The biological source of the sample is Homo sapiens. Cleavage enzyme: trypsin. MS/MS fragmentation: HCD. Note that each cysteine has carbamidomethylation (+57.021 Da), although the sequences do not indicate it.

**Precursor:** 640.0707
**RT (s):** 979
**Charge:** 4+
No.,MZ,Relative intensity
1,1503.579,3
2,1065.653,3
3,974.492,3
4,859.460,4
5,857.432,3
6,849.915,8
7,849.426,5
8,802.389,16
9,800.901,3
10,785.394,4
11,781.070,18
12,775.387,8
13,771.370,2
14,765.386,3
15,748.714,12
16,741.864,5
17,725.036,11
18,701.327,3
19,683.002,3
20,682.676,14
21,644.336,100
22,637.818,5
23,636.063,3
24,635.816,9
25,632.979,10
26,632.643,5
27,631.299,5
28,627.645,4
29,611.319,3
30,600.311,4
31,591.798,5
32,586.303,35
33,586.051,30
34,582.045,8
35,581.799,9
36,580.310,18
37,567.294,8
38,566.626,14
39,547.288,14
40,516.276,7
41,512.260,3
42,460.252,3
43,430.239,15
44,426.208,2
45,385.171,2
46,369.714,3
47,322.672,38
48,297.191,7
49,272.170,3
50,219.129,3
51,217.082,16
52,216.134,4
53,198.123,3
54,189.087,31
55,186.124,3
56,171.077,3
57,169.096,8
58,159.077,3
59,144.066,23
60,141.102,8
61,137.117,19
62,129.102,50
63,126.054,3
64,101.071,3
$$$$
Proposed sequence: DTPAKNAQKSNQN[Deamidated]GKDSKPSSTPR
Estimated confidence: 0.98
Molecular formula: C103H173N35O41 | Calculated monoisotopic mass: 2556.2528 Da | Precursor mass error: +0.3 ppm | Intensity explained: 64% | Precursor neutral mass: 2556.254 Da | Stretches of unproven order: K5-K9, S10-Q12, G14-K15, S17-K18, S21-T22, P23-R24
Ions assigned:
y6 644.336
y6²⁺ 322.672
y22⁴⁺+i 586.303
a2 189.087
y22⁴⁺ 586.051
y22³⁺ 781.070
y11²⁺ 580.310
y15²⁺ 802.389
b2 217.082
y8²⁺ 430.239
y5 547.288
y21³⁺ 748.714
y20³⁺ 725.036
prec-NH3⁴⁺ 635.816
PA-CO internal 141.102
b16²⁺ 849.915
PA internal 169.096
PAK internal 297.191
y12²⁺ 637.818
KS internal 216.134
y8 859.460
y9 974.492
GK internal 186.124
y2 272.170
prec-NH3⁴⁺+i 636.063
y4 460.252
Q immonium 101.071
y16-H2O²⁺ 857.432
b10-H2O²⁺ 512.260
KS-H2O internal 198.123
y23⁴⁺ 611.319
b4 385.171